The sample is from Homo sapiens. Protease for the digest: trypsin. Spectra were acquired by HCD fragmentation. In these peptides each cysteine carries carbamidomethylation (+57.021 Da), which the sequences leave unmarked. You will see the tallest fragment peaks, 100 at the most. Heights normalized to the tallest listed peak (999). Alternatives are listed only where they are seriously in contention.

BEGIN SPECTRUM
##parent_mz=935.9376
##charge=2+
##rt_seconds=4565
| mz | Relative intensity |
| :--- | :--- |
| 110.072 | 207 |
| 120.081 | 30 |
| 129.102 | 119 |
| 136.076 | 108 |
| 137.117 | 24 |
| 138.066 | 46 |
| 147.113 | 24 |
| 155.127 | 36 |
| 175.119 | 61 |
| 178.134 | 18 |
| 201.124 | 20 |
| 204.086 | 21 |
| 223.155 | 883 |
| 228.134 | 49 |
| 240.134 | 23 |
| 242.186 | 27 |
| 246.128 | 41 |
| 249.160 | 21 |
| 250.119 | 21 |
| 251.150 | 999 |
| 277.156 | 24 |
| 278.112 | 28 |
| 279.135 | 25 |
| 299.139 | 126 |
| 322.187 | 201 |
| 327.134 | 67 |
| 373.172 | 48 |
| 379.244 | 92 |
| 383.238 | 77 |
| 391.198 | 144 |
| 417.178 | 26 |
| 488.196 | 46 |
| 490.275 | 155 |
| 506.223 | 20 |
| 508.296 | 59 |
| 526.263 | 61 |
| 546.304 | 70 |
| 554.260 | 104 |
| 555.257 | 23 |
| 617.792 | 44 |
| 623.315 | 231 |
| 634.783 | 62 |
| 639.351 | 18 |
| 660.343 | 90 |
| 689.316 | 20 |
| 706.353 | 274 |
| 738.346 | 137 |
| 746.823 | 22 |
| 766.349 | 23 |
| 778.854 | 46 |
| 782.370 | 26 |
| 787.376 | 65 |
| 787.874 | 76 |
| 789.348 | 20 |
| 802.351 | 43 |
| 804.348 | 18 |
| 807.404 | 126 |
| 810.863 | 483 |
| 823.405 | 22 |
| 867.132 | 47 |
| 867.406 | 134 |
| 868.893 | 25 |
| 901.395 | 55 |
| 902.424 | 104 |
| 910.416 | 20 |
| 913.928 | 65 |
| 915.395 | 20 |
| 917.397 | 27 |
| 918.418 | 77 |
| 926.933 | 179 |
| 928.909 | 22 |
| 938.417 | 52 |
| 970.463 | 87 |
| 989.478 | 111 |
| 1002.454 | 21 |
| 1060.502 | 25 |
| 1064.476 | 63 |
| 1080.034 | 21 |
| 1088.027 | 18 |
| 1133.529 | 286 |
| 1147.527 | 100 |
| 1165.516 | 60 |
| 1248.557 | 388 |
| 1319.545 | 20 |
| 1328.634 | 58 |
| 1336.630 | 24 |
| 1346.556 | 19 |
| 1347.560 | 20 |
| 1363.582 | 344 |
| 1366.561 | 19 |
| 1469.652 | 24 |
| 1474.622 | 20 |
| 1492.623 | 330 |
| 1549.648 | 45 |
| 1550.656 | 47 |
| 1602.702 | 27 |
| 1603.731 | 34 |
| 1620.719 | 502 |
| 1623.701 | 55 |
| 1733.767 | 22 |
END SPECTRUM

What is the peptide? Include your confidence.
HIKEN[Deamidated]DYYTPTGEFR 0.99

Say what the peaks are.
110.07: imm(H)
120.08: imm(F)
136.08: imm(Y)
175.12: y1
223.16: a2
242.19: internal-IK
251.15: b2
299.14: internal-YY-CO
322.19: y2
327.13: internal-YY
373.17: internal-KEN[Deamidated]
379.24: b3
488.20: internal-KEN[Deamidated]D
490.28: b4-H2O
623.32: b5
706.35: y6
738.35: b6
746.82: y12++
802.35: y13-NH3++
807.40: y7
810.86: y13++
867.41: y14++
926.93: p-H2O++
970.46: y8
1064.48: b8
1133.53: y9
1165.52: b9
1248.56: y10
1346.56: y11-NH3
1347.56: y11-NH3 iso1
1363.58: y11
1474.62: y12-H2O
1492.62: y12
1602.70: y13-H2O
1620.72: y13

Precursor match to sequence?
The calculated m/z comes out at 935.9339, for an error of +3.9 ppm.

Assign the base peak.
mz=251.150; ion=b2; description=the first 2 residues (HI), charge 1+

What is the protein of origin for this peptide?
Dolichyl-diphosphooligosaccharide--protein glycosyltransferase subunit STT3A (STT3A, P46977), residues 611 to 625.